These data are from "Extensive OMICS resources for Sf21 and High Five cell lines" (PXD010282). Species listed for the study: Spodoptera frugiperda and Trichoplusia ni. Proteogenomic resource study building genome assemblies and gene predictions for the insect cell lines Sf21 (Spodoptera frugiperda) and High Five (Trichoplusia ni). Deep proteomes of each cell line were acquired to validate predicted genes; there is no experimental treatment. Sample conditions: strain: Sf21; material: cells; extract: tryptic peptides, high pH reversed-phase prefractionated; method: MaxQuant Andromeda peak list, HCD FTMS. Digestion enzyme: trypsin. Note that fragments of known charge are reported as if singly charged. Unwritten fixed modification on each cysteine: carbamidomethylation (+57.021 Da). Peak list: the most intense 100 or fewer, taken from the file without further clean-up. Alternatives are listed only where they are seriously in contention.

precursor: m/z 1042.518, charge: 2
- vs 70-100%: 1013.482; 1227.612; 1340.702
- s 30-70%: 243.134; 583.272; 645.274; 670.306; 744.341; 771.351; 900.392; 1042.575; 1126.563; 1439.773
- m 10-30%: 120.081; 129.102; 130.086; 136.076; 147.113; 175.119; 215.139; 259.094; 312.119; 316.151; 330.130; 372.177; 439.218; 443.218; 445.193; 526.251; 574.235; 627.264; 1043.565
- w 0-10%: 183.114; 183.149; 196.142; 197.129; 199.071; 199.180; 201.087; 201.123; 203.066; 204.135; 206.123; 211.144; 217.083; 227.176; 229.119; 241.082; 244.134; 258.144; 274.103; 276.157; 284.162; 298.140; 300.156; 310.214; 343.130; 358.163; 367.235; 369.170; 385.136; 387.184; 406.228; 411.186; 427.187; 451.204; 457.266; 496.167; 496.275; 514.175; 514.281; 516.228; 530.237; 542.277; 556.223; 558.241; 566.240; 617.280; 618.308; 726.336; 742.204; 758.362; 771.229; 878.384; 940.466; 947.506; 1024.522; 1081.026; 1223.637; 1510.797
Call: SDLEEAVITIIETSGSYEK [0.99]
Elemental formula: C90H146N20O36 | Intensity explained: 78% | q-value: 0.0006
Assigned peaks: 147.113 [y1]; 276.157 [y2]; 439.218 [y3]; 526.251 [y4]; 583.272 [y5]; 670.306 [y6]; 771.351 [y7]; 900.392 [y8]; 1013.482 [y9]; 1126.563 [y10]; 1227.612 [y11]; 1340.702 [y12]; 1439.773 [y13]; 1510.797 [y14]; 203.066 [b2]; 316.151 [b3]; 445.193 [b4]; 574.235 [b5]; 645.274 [b6]; 744.341 [b7]; 129.102 [y1-H2O]; 130.086 [y1-NH3]; 258.144 [y2-H2O]; 566.240 [y5-NH3]; 298.140 [b3-H2O]; 427.187 [b4-H2O]; 556.223 [b5-H2O]; 627.264 [b6-H2O]; 726.336 [b7-H2O]; 940.466 [b9-H2O]; 617.280 [a6]; 197.129 [internal IT-H2O]; 199.180 [internal II-CO]; 201.087 [internal EA]; 201.123 [internal DL-CO]; 215.139 [internal IT]; 227.176 [internal II]; 229.119 [internal DL]; 241.082 [internal EE-H2O]; 243.134 [internal LE]; 259.094 [internal EE]; 300.156 [internal EAV]; 312.119 [internal EEA-H2O]; 330.130 [internal EEA]; 358.163 [internal DLE]; 372.177 [internal LEE]; 457.266 [internal TIIE]; 136.076 [imm. Y]